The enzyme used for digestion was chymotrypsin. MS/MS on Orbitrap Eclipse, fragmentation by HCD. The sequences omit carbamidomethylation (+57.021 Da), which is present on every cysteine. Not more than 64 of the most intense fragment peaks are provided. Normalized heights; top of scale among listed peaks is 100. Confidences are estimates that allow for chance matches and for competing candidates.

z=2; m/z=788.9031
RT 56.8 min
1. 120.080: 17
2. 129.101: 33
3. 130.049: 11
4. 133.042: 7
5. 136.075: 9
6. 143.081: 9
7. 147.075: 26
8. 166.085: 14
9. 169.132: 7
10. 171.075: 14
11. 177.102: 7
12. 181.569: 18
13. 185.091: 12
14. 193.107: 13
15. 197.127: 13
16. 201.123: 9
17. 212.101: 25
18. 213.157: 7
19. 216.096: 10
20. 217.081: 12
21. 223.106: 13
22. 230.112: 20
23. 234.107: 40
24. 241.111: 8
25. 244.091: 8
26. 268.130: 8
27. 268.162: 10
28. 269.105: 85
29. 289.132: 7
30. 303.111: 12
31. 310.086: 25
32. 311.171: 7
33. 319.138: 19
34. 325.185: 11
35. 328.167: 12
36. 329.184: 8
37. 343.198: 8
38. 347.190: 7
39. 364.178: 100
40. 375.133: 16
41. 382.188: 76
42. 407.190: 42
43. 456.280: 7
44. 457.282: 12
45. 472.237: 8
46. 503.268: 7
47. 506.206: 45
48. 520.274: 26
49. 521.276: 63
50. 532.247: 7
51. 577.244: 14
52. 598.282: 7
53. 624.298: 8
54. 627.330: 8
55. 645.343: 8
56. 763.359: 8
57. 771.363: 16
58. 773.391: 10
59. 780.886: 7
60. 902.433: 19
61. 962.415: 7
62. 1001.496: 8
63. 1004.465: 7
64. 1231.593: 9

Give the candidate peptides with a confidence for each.
AACKTLQEVTQLSQ (prob. 99%)

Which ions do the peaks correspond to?
147.075,y1
234.107,y2
347.190,y3
143.081,b2
303.111,b3
532.247,b5
773.391,b7
902.433,b8
1001.496,b9
130.049,y1-NH3
216.096,y2-H2O
217.081,y2-NH3
133.042,Imm-C(cam)

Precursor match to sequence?
Theoretical m/z = 788.9036, thus error = -0.6 ppm.

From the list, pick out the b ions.
b2, b3, b5, b7, b8 and b9.

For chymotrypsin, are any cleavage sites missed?
2 found, after L6 and L12.

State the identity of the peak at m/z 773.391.
The signal at m/z 773.391 corresponds to b7, namely the first 7 residues (AACKTLQ), charge 1+.